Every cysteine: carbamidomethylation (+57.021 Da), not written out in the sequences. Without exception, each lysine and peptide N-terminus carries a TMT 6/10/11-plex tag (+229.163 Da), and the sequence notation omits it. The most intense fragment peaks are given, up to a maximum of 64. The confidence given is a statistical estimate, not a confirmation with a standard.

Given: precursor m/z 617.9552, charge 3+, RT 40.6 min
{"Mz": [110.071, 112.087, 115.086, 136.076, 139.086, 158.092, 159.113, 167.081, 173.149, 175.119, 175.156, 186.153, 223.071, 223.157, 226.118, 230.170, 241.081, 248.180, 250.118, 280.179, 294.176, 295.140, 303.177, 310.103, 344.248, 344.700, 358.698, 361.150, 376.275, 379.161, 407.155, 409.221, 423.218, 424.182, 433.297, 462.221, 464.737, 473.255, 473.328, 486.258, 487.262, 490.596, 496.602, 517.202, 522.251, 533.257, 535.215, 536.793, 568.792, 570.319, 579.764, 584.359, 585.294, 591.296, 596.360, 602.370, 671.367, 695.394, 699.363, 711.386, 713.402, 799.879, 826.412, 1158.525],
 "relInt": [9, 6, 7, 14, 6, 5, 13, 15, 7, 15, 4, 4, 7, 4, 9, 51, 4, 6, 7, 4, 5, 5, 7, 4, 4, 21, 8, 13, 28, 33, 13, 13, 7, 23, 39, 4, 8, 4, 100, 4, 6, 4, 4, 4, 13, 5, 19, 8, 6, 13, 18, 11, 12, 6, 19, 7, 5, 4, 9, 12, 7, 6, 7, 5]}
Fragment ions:
376.275: y1 +K
433.297: y2 +G
596.360: y3 +Y
711.386: y4 +D
826.412: y5 +D
294.176: b3++ +RSN
358.698: b4++ +E
423.218: b5++ +E
570.319: b3-NH3
699.363: b4-NH3
464.737: b6-H3PO4++
522.251: b7-H3PO4++
1158.525: b8-H3PO4
579.764: b8-H3PO4++
585.294: precursor-H3PO4+++
112.087: Imm-R-NH3
136.076: Imm-Y
230.170: intact tag
ID: RSNEET[Phospho]DDYGK [99%]
Mods: phosphorylation on T6
Molecular formula: C68[13C]8H121N18[15N]2O31P
Calculated monoisotopic mass: 1850.8453 Da
Precursor error: -0.8 ppm
Intensity explained: 36%
Bond coverage: 8 of 10
Precursor neutral mass: 1850.844 Da

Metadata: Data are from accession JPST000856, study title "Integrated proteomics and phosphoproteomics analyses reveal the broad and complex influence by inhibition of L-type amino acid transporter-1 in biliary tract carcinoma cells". Taxon: Homo sapiens. Recorded for this sample: strain: HuCCT1; material: biliary tract cancer cells; extract: IMAC phosphopeptide enrichment. Digestion of the proteins employed trypsin. The peptides were measured on Q Exactive.